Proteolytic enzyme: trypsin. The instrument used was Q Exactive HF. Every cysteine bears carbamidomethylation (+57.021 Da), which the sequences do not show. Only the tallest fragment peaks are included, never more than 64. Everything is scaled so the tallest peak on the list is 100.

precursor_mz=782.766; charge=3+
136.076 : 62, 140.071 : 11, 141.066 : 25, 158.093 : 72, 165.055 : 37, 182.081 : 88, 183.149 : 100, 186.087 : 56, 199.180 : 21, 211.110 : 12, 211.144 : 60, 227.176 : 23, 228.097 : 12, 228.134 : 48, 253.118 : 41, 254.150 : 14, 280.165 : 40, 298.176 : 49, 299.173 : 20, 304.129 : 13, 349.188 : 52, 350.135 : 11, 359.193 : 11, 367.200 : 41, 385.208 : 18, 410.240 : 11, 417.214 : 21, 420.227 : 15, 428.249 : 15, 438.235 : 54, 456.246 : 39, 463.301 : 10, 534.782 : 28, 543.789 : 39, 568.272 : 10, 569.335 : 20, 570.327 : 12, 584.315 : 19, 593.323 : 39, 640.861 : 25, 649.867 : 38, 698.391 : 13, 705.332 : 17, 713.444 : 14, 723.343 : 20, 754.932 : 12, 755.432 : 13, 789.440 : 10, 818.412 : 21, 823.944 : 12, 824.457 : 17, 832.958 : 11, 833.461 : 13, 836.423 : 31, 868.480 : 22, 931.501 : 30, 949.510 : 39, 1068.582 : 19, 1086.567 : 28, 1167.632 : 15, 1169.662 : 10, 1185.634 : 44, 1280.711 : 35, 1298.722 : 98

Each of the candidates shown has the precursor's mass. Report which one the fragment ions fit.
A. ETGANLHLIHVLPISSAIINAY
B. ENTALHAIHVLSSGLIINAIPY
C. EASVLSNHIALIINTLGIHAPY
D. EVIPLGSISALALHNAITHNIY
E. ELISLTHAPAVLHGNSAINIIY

It's A: ETGANLHLIHVLPISSAIINAY. Matched ions (b and y): 12 for A, 3 for B, 3 for C, 1 for D and 1 for E.

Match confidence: 0.99
Annotation: y1 +Y at 182.081, y2 +A at 253.118, b7 at 723.343, b8 +L at 836.423, b9 +I at 949.510, b10 +H at 1086.567, b10^2+ at 543.789, b11 +V at 1185.634, b12 +L at 1298.722, b12^2+ at 649.867, b13^2+ +P at 698.391, b14^2+ +I at 754.932, y3-NH3 at 350.135, b6-H2O at 568.272, b7-H2O at 705.332, b8-H2O at 818.412, b9-H2O at 931.501, b10-H2O^2+ at 534.782, b11-H2O at 1167.632, b11-H2O^2+ at 584.315, b12-H2O at 1280.711, b12-H2O^2+ at 640.861, b15-H2O^2+ at 789.440, b16-H2O^2+ at 832.958, b17-H2O^2+ at 868.480, int(AN-CO) at 158.093, int(LP-CO) at 183.149, int(AN) at 186.087, int(LI-CO) at 199.180, int(LP) at 211.144, int(LI) at 227.176, int(NL) at 228.134, int(PIS-H2O) at 280.165, int(PIS) at 298.176, int(ANL) at 299.173, int(ISSA) at 359.193, int(PISS) at 385.208, int(PISSA) at 456.246, int(LIHV) at 463.301, imm Y at 136.076, b14^2+ 13C at 755.432, b16-H2O^2+ 13C at 833.461